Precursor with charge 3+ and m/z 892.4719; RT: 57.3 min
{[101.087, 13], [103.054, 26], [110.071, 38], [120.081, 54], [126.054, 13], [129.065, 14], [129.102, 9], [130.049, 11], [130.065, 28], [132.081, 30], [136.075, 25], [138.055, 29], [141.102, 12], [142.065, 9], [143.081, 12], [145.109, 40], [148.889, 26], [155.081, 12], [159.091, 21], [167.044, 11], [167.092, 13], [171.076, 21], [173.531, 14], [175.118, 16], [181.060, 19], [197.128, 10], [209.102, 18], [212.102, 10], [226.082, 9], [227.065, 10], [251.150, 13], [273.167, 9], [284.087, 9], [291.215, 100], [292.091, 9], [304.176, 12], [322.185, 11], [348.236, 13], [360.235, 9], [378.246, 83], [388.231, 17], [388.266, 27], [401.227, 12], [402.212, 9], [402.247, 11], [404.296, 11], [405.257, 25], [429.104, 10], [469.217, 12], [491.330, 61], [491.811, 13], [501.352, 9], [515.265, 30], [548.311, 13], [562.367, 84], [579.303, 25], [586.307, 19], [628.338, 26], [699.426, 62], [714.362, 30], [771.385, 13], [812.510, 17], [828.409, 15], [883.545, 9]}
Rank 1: [+144.1021]-QQNAQGGFSSTQDTVVALHALSK[+144.1021] (99%)
PTMs: an iTRAQ 4-plex tag on the N-terminus and an iTRAQ 4-plex tag on K23; Chemical formula: C109[13C]6H187N33[15N]2O38; Calculated monoisotopic mass: 2674.3918 Da; Precursor mass error: +0.8 ppm; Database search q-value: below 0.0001; Protein match: Alpha-2-macroglobulin (A2M, P01023); Position in protein: 1241-1263; Observed mass: 2674.394 Da
Interpreted peaks:
110.071 → imm H
120.081 → imm F
145.109 → cleaved tag
209.102 → internal-HA
251.150 → internal-LH
273.167 → b1+
291.215 → y1+
322.185 → internal-ALH
360.235 → y2-H2O+
378.246 → y2+
401.227 → b2+
491.330 → y3+
491.811 → y8++
515.265 → b3+
562.367 → y4+
586.307 → b4+
699.426 → y5+
714.362 → b5+
771.385 → b6+
812.510 → y6+
828.409 → b7+
883.545 → y7+

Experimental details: The sample analysed here came from Homo sapiens. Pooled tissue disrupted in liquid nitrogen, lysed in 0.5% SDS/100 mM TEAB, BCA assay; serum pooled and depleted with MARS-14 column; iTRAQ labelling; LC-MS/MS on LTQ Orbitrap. The sample: material: brain vessel tissue; groups in itraq mix: control and three intracranial aneurysm subgroups (pooled). The protein sample was treated with trypsin for digestion. The spectra come from LTQ Orbitrap, and fragmentation was by HCD.